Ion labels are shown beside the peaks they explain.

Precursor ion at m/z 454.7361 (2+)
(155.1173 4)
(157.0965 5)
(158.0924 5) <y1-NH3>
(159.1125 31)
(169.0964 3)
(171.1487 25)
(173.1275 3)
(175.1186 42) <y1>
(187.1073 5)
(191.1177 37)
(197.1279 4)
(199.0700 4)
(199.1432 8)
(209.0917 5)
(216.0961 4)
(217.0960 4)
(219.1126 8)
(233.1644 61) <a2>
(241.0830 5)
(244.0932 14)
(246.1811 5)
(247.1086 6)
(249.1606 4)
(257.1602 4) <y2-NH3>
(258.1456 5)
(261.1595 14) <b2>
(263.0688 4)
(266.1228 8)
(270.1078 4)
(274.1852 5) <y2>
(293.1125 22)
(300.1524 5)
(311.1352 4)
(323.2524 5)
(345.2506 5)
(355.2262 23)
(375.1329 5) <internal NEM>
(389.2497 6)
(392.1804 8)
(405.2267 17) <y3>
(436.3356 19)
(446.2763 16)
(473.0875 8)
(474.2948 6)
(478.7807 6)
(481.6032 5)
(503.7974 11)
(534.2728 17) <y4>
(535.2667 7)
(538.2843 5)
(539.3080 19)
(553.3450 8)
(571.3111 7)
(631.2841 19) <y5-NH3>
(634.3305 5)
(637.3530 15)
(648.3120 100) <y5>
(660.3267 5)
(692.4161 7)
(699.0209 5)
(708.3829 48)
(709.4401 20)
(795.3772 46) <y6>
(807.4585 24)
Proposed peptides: {"LFNEMVR": "99%"}
Matched intensity: 39% | Bond coverage: 6 of 6 | Protein's organism: Pseudomonas aeruginosa | Precursor neutral mass: 907.458 Da

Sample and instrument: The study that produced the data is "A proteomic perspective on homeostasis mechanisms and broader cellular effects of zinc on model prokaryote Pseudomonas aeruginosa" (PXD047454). Taxonomy: Pseudomonas aeruginosa PAO1. Sample conditions: material: cells; medium: M9 minimal medium; time: 16 h (mid-log phase). Peptides were produced with trypsin as the protease. Run on Q Exactive.